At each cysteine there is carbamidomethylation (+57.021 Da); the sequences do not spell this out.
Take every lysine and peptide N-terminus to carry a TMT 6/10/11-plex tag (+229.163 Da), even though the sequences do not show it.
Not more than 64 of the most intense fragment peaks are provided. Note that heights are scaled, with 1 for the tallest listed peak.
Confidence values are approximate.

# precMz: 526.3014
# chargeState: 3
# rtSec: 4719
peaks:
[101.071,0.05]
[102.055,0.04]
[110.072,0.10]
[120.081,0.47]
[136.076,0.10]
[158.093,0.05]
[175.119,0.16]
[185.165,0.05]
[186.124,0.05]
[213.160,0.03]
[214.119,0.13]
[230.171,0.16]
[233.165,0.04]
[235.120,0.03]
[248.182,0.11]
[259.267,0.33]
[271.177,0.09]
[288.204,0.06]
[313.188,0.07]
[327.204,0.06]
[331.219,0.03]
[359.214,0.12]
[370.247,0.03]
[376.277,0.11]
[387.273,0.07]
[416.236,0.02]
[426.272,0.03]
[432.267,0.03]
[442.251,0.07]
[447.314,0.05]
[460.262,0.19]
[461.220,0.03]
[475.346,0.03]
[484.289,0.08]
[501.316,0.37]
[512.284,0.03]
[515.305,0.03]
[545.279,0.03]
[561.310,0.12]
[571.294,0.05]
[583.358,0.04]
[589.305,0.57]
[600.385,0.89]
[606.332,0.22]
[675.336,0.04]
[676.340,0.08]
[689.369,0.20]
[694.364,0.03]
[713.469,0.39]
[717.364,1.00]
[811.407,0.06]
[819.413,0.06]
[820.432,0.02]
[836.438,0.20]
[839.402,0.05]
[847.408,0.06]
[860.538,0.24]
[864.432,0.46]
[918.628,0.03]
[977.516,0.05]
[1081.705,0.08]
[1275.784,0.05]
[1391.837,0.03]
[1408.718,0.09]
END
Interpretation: ETEQFIVNVLR (confident, 99%)
Mods: only the fixed ones
Chemical formula: C68[13C]4H118N17[15N]O21
Error: +0.0 ppm
Explained intensity: 78%
Bond coverage: 10 of 10
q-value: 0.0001
Stretches of unproven order: none
Labelled peaks: 717.364: b4 | 600.385: y5 | 589.305: b3 | 120.081: Imm-F | 864.432: b5 | 713.469: y6 | 501.316: y4 | 860.538: y7 | 689.369: a4 | 836.438: a5 | 460.262: b2 | 175.119: y1 | 230.171: intact tag | 214.119: int. VN | 359.214: b1 | 561.310: a3 | 271.177: y2-NH3 | 484.289: y4-NH3 | 387.273: y3 | 313.188: int. VNV | 442.251: b2-H2O | 288.204: y2 | 847.408: b5-NH3 | 327.204: int. IVN | 571.294: b3-H2O | 101.071: Imm-Q | 185.165: int. IV-CO | 977.516: b6 | 158.093: y1-NH3 | 186.124: int. VN-CO | 102.055: Imm-E | 583.358: y5-NH3 | 213.160: int. IV | 432.267: a2 | 331.219: a1 | 370.247: y3-NH3 | 426.272: int. IVNV

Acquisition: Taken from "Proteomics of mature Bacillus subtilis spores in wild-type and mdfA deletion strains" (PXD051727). This one is from Bacillus subtilis PY79. The sample: strain: PY79; material: mature spores; extract: high pH reversed-phase peptide fraction; fraction: 4. Proteins were proteolysed with trypsin. The peptides were measured on Orbitrap Fusion.